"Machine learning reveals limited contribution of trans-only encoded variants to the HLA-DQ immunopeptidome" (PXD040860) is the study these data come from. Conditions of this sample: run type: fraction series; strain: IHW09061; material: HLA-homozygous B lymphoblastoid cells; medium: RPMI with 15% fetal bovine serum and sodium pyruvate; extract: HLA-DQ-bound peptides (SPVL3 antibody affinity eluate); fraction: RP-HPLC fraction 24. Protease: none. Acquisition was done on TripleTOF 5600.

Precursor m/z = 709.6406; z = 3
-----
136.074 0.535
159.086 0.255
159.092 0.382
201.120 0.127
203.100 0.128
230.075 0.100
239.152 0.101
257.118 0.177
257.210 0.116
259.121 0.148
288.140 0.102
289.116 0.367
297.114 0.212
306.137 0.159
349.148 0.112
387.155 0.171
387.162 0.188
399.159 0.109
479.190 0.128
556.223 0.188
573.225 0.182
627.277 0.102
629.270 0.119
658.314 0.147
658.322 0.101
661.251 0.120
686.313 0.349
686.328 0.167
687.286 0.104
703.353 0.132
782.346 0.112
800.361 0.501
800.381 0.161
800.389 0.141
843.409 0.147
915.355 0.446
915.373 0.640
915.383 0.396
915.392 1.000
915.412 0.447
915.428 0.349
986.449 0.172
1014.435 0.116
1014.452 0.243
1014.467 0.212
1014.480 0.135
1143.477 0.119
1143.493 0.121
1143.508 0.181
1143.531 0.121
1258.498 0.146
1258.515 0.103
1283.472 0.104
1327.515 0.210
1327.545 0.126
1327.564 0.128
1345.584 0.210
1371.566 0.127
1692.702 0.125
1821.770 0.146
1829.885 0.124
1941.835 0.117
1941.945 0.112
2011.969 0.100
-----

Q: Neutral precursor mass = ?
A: It is 2125.900 Da, since (m/z − 1.00728) × 3 gives that value.

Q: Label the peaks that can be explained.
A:
- y6, 782.346
- y11, 1327.545
- b3 +DDR, 387.162
- b5 +WI, 686.328
- b6 +N, 800.361
- b7 +D, 915.392
- b8 +V, 1014.467
- b9 +E, 1143.508
- b11 +DS, 1345.584
- b15, 1821.770
- b4-NH3, 556.223
- b11-H2O, 1327.564
- internal YGQ, 349.148
- immonium Y, 136.074
- immonium W, 159.092

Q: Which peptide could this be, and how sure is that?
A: {"DDRWINDVEDSYGQQWT": "near certain"}

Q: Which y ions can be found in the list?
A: y6 and y11.